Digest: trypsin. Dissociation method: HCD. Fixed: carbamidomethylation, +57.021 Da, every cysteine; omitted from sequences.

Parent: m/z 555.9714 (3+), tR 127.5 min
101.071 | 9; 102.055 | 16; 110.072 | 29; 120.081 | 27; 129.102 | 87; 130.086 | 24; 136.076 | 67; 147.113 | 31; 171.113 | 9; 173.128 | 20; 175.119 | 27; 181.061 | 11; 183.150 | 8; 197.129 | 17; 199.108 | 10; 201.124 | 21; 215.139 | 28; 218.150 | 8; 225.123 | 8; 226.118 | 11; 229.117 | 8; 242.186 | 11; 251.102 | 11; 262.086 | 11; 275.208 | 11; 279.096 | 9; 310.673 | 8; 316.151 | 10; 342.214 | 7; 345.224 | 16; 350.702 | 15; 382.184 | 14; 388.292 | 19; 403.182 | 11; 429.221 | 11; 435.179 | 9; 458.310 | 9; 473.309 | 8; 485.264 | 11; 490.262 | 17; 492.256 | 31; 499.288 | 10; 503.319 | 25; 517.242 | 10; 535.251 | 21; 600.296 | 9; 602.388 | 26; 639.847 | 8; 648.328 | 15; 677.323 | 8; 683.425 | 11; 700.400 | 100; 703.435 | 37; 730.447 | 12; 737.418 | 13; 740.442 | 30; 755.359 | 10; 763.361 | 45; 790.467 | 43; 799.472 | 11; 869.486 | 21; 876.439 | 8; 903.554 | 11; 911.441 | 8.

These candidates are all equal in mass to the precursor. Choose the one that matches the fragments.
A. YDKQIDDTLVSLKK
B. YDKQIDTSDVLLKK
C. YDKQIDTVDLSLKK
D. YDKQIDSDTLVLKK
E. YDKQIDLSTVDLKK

Choice E, YDKQIDLSTVDLKK. How many b and y ions match? 9 for A, 9 for B, 10 for C, 9 for D and 13 for E.

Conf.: almost certain
Assignments:
immonium Q	101.071
y1-H2O	129.102
y1-NH3	130.086
immonium Y	136.076
y1	147.113
a2	251.102
y2	275.208
b2	279.096
internal DLS	316.151
b6²⁺	382.184
y3	388.292
internal STVD	403.182
y4	503.319
b4-H2O	517.242
b4	535.251
y5	602.388
y6	703.435
b6	763.361
y7	790.467
b7	876.439
y8	903.554